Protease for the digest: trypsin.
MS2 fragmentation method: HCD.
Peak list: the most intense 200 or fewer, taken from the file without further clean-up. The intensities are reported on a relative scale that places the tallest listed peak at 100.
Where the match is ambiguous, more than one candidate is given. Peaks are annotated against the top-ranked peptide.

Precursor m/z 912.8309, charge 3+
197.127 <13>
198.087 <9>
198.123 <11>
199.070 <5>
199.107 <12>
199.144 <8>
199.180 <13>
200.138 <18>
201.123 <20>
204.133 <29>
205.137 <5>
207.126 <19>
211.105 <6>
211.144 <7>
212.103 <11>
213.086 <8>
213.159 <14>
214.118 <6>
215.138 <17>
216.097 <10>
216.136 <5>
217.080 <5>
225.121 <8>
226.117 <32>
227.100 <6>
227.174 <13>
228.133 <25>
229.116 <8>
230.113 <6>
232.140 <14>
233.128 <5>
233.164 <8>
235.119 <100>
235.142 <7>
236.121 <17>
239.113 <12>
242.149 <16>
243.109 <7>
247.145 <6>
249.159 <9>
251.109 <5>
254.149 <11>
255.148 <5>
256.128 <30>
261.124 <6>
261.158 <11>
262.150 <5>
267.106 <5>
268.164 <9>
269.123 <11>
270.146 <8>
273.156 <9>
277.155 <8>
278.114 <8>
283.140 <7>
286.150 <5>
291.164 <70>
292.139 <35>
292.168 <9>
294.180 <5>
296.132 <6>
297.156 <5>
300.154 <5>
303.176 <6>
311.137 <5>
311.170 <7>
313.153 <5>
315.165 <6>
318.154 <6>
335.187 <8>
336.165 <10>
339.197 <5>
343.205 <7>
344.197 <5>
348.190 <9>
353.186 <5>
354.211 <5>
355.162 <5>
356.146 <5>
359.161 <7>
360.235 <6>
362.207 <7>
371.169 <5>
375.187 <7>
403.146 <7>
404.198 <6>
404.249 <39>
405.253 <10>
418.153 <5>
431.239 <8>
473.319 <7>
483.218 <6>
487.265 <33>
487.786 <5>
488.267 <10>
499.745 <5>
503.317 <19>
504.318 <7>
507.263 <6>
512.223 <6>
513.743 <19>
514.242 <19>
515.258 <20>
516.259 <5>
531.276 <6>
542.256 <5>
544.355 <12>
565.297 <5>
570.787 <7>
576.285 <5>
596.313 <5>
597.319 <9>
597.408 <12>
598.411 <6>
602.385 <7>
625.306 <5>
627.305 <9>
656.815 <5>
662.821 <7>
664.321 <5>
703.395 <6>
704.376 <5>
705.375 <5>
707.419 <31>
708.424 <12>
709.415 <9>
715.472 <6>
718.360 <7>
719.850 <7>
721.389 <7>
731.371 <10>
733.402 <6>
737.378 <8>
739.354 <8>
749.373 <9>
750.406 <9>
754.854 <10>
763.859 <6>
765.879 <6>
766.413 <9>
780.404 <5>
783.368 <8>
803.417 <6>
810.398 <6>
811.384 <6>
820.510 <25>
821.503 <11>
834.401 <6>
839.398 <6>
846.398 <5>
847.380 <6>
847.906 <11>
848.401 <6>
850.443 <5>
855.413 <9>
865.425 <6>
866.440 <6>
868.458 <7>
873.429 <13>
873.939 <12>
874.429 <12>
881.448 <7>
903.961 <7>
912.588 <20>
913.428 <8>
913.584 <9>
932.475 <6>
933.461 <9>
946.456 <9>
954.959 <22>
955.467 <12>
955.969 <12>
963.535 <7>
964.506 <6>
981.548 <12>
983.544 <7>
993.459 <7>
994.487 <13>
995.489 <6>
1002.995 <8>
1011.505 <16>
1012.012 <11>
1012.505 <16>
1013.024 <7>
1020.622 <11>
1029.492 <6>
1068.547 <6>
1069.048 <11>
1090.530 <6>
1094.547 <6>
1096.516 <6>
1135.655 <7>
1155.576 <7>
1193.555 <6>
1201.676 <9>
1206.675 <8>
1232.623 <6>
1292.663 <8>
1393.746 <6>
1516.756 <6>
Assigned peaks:
ion	m/z
y2	204.133
y3	291.164
y4	404.249
y5	503.317
y6	602.385
y7	715.472
y13	1393.746
b2	216.136
b4	507.263
b6	721.389
b7	868.458
b8	981.548
b13^2	780.404
b15^2	873.429
b16^2	954.959
b17^2	1011.505
y3-H2O	273.156
b2-H2O	198.123
b2-NH3	199.107
b6-NH3	704.376
b8-H2O	963.535
b16-NH3^2	946.456
b17-NH3^2	1002.995
TIF-H2O internal	344.197
TIF internal	362.207
TDAD internal	403.146
y2+i	205.137
y3+i	292.168
y4+i	405.253
y5+i	504.318
b16^2+i	955.467
b16^2+2i	955.969
b17^2+i	1012.012
b17^2+2i	1012.505
Candidate: SKPH(cam)TIFLPQHTDADYILVVLSGK
Match probability: 45%
Lower-ranked matches: SK(cam)PHTIFLPQHTDADYILVVLSGK (25%)
Precursor neutral mass: 2735.471 Da